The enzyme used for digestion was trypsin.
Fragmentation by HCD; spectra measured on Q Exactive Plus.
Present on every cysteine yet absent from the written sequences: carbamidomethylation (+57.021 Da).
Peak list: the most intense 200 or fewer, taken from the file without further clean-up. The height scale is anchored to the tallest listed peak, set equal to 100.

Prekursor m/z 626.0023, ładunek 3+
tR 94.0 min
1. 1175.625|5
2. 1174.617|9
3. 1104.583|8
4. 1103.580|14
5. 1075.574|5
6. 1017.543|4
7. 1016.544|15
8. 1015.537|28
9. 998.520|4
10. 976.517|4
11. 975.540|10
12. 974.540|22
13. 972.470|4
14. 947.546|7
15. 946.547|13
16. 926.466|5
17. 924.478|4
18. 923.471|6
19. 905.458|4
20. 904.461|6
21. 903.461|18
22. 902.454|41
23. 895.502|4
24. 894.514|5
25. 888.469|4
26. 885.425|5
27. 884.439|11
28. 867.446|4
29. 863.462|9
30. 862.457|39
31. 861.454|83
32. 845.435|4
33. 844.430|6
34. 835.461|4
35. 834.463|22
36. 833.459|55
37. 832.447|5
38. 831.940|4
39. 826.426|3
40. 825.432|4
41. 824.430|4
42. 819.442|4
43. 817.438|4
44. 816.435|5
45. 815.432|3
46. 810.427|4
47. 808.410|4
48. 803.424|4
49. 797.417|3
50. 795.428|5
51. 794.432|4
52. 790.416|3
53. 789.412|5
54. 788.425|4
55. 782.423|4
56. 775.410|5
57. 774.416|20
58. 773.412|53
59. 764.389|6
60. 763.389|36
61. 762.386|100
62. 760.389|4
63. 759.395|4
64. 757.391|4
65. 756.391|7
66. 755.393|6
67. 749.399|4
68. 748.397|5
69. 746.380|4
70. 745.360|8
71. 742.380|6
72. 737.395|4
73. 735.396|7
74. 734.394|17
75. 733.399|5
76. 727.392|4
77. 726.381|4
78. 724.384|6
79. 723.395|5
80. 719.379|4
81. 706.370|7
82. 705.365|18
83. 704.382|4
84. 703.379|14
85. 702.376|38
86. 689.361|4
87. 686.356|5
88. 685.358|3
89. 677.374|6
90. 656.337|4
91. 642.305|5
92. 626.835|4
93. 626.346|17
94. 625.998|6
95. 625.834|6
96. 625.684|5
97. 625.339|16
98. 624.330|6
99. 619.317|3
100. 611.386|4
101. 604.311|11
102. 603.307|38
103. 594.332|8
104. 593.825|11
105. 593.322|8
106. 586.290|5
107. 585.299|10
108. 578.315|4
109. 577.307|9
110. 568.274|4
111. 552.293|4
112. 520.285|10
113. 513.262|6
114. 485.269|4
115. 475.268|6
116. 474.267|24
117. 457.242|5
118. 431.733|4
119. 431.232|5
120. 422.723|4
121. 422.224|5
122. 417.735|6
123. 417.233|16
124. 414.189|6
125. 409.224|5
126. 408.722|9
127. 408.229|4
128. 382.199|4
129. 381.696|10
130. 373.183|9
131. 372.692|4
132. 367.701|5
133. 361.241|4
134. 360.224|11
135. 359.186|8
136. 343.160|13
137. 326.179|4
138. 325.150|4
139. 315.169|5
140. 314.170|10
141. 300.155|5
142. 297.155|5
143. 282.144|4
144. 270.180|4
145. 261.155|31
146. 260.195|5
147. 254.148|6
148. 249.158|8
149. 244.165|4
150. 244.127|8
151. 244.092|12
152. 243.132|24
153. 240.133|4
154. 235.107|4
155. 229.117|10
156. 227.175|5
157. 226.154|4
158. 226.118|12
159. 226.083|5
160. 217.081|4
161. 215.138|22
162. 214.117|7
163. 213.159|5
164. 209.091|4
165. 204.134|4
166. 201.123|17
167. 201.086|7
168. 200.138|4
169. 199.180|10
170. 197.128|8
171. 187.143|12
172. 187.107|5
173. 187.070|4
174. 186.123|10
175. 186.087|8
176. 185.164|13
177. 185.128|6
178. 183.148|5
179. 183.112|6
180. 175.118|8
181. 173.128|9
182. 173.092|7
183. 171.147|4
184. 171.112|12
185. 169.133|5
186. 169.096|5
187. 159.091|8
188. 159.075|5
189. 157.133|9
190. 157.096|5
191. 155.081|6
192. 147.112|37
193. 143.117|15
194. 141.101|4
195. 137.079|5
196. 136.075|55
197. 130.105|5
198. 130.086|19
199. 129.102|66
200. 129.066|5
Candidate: SRYLGQGVLQ[Deamidated]AVENVNK
Match probability: 99%
Other possibilities: none found
Molecular formula: C81H134N24O27; Error: +0.0 ppm; Matched intensity: 71%; Bond coverage: 13 of 16; Order not fixed by the main ion series: S1-L4
Peak annotations: 129.102 y1-H2O, 130.086 y1-NH3, 130.105 y1-H2O isotope, 136.075 imm. Y, 137.079 imm. Y isotope, 143.117 internal LG-CO, 147.112 y1, 157.096 internal GV, 171.112 internal LG, 173.092 internal Q[Deamidated]A-CO, 185.164 internal VL-CO, 186.087 internal GQ, 186.123 internal NV-CO, 201.086 internal Q[Deamidated]A, 201.123 internal VE-CO, 213.159 internal VL, 214.117 internal NV, 215.138 internal LQ[Deamidated]-CO, 226.083 internal EN-H2O, 229.117 internal VE, 243.132 internal LQ[Deamidated], 244.092 internal EN, 244.127 y2-NH3, 261.155 y2, 270.180 internal GVL, 300.155 internal Q[Deamidated]AV, 314.170 internal LQ[Deamidated]A, 325.150 internal VEN-H2O, 343.160 internal VEN, 360.224 y3, 372.692 b7-H2O++, 373.183 b7-NH3++, 381.696 b7++, 382.199 b7++ isotope, 422.224 b8-H2O++, 422.723 b8-H2O++ isotope, 431.232 b8++, 431.733 b8++ isotope, 457.242 y4-NH3, 474.267 y4, 475.268 y4 isotope, 520.285 b4, 552.293 b10++, 577.307 b5, 578.315 b5 isotope, 585.299 y5-H2O, 603.307 y5, 604.311 y5 isotope, 625.998 parent+++, 677.374 a6, 702.376 y6, 703.379 y6 isotope, 704.382 y6 2nd isotope, 705.365 b6, 706.370 b6 isotope, 734.394 a7, 735.396 a7 isotope, 745.360 b7-NH3, 756.391 y7-NH3, 757.391 y7-NH3 isotope, 762.386 b7, 763.389 b7 isotope, 764.389 b7 2nd isotope, 773.412 y7, 774.416 y7 isotope, 833.459 a8, 834.463 a8 isotope, 835.461 a8 2nd isotope, 844.430 b8-NH3, 845.435 b8-NH3 isotope, 861.454 b8, 862.457 b8 isotope, 863.462 b8 2nd isotope, 884.439 y8-H2O, 885.425 y8-NH3, 902.454 y8, 903.461 y8 isotope, 904.461 y8 2nd isotope, 905.458 y8 3rd isotope, 946.547 a9, 947.546 a9 isotope, 974.540 b9, 975.540 b9 isotope, 998.520 y9-NH3, 1015.537 y9, 1016.544 y9 isotope, 1017.543 y9 2nd isotope, 1103.580 b10, 1104.583 b10 isotope, 1174.617 b11, 1175.625 b11 isotope